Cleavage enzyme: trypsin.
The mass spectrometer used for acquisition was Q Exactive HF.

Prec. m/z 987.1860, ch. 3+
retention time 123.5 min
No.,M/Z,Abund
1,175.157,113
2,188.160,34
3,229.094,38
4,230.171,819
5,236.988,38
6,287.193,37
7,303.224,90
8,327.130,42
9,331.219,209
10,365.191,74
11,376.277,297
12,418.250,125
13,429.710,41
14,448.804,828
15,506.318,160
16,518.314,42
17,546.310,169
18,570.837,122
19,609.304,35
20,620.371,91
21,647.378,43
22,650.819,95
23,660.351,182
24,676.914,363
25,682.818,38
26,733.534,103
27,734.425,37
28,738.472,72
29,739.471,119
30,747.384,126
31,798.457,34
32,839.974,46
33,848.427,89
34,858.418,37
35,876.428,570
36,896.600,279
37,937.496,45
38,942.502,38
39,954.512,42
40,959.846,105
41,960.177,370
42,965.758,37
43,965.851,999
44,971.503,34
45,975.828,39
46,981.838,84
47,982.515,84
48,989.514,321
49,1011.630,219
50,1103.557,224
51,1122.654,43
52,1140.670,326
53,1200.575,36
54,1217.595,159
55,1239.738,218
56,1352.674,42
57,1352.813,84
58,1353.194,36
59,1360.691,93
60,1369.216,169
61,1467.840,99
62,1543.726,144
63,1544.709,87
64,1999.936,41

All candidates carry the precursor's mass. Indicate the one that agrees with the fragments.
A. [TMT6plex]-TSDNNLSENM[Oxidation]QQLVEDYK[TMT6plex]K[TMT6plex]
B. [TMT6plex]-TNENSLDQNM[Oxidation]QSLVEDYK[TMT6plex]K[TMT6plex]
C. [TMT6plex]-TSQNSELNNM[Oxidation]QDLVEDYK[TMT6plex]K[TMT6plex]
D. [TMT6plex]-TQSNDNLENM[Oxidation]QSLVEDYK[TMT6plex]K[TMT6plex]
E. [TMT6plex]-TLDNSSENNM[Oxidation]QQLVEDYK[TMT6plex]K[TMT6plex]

Answer: C

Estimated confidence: 0.99
Fragment ions: NN internal at 229.094; whole tag at 230.171; a1 at 303.224; b1 at 331.219; y1 at 376.277; b2 at 418.250; y3++ at 448.804; y4++ at 506.318; a3 at 518.314; b3 at 546.310; y5++ at 570.837; y6++ at 620.371; b4 at 660.351; y7++ at 676.914; y2 at 733.534; y8++ at 734.425; b5 at 747.384; y9++ at 798.457; b6-H2O at 858.418; b6 at 876.428; y3 at 896.600; p-CH4SO+++ at 965.851; b7-H2O at 971.503; b7 at 989.514; y4 at 1011.630; b8 at 1103.557; y5-H2O at 1122.654; y5 at 1140.670; b9-NH3 at 1200.575; b9 at 1217.595; y6 at 1239.738; y7 at 1352.813; y8 at 1467.840; b12-CH4SO at 1543.726; b16-CH4SO at 1999.936